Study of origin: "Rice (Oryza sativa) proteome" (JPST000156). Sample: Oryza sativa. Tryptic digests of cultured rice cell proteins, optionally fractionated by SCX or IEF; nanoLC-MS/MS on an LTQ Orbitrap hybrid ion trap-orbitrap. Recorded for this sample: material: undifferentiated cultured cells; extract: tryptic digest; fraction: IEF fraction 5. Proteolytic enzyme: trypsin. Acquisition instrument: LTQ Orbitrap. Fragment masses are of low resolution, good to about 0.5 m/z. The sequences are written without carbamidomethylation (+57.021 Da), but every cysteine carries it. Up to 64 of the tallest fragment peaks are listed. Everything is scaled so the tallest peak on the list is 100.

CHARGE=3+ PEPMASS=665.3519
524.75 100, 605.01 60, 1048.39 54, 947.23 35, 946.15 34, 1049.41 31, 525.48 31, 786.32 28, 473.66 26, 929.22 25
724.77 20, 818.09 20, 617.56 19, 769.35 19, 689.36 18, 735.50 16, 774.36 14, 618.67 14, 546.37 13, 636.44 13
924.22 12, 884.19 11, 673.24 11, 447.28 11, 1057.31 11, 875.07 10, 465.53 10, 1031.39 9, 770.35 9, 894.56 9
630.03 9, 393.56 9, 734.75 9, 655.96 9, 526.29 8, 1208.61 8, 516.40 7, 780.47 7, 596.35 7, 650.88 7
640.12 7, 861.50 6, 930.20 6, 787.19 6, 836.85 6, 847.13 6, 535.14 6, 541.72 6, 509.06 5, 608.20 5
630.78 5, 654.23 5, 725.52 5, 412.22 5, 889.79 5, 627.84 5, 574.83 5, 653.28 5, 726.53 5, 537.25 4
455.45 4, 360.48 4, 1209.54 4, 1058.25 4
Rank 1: VQIANFLCPGNYAVSGGVK
How sure: very strong
Modifications: only the fixed ones | Chemical formula: C89H140N24O26S | Monoisotopic mass: 1993.0091 Da | Mass error: +12.4 ppm | Matched intensity: 61% | Backbone bonds with an ion: 13 of 18 | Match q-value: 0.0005 | Residues whose order the peaks leave open: V1-Q2, I3-A4, P9-G10, G16-V18
Assignments: [(447.28, "y5"), (546.37, "y6"), (780.47, "y8"), (894.56, "y9"), (1048.39, "y11"), (524.75, "y11 2+"), (1208.61, "y12"), (605.01, "y12 2+"), (734.75, "y14 2+"), (884.19, "y17 2+"), (412.22, "b4"), (673.24, "b6"), (786.32, "b7"), (946.15, "b8"), (689.36, "b12 2+"), (724.77, "b13 2+"), (774.36, "b14 2+"), (818.09, "b15 2+"), (924.22, "b18 2+"), (1031.39, "y11-NH3"), (509.06, "b5-NH3"), (769.35, "b7-NH3"), (541.72, "b10-H2O 2+"), (875.07, "b17 2+ or y17-H2O 2+"), (770.35, "b7-NH3 13C"), (787.19, "b7 13C"), (1049.41, "y11 13C"), (1209.54, "y12 13C")]